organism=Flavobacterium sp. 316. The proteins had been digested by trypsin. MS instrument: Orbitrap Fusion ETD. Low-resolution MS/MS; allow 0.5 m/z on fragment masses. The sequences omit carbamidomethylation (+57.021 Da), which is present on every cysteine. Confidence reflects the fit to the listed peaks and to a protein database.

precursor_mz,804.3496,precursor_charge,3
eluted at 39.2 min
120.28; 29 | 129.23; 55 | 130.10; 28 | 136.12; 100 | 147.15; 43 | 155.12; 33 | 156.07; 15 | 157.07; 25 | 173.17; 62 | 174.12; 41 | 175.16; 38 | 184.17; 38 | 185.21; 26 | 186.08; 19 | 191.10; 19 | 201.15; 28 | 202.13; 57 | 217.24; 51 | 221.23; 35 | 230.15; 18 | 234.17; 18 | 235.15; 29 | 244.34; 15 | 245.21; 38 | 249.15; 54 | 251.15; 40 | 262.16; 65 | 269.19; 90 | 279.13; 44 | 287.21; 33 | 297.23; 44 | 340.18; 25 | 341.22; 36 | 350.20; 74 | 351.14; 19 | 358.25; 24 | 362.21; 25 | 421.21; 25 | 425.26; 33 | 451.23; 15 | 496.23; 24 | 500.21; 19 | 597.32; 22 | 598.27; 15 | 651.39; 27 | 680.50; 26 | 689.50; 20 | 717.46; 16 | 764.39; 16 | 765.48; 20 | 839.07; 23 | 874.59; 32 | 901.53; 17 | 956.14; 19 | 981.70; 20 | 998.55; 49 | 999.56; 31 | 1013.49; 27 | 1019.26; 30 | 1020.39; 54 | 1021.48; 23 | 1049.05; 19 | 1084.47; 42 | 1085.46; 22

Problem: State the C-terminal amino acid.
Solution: K, lysine.

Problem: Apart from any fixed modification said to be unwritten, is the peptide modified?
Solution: Yep: oxidation on M17.

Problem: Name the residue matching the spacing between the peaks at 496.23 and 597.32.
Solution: Spacing 101.09 -> threonine (T), residue mass 101.05.

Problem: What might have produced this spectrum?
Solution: GGSIADYAFNDSDPEKM[+15.9949]TAYDK 99%

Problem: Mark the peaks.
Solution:
y1	147.15
y2	262.16
y3	425.26
y4	496.23
y5	597.32
y13++	765.48
y14++	839.07
y15++	874.59
y16++	956.14
y17++	1013.49
y18++	1049.05
b3	202.13
y1-H2O	129.23
b4-H2O	297.23
a5	358.25
immonium F	120.28
immonium Y	136.12